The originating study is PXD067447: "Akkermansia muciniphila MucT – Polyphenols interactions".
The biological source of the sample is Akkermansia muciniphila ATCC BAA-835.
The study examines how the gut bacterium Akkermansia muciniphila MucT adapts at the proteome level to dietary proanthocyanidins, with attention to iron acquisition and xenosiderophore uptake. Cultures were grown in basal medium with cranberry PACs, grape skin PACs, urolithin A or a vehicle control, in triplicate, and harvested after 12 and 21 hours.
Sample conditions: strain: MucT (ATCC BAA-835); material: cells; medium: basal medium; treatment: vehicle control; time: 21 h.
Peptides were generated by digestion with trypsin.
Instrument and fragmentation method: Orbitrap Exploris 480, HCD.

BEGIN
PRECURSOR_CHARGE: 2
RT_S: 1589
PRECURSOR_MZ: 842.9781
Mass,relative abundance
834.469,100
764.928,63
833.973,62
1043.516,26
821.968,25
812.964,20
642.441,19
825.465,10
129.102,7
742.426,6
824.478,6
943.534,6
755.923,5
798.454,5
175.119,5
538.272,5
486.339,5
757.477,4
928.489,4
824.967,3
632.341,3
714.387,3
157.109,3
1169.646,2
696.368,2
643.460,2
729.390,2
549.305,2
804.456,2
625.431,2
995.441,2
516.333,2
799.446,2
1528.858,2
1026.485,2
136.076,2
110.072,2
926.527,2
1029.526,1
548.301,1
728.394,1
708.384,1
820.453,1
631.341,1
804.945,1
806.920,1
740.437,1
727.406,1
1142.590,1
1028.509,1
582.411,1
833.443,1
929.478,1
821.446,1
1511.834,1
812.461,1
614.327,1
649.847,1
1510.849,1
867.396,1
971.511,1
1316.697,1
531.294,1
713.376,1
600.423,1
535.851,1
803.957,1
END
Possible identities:
* RIVFPEGEDVRVLR (99%)
Modifications: none
Monoisotopic mass: 1683.9420 Da
Mass error: -0.2 ppm
Bond coverage: 11 of 13
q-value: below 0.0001
From protein: Phosphate acetyltransferase (Amuc_1428, B2UKX7)
Location: 27-40
Organism: Akkermansia muciniphila
Residues whose order the peaks leave open: P5-E6, V12-L13
Assignments:
prec-NH3++	834.47
y13++	764.93
prec-H2O++	833.97
b9	1043.52
y5	642.44
b6	742.43
y8	943.53
b13++	755.92
y1	175.12
y6	757.48
b8	928.49
y1-H2O	157.11
b4	516.33
b7	799.45
y13	1528.86
b9-NH3	1026.49
y12++	708.38
y6-NH3	740.44
b10	1142.59
y13-NH3	1511.83
b11++	649.85
b13	1510.85
y11	1316.70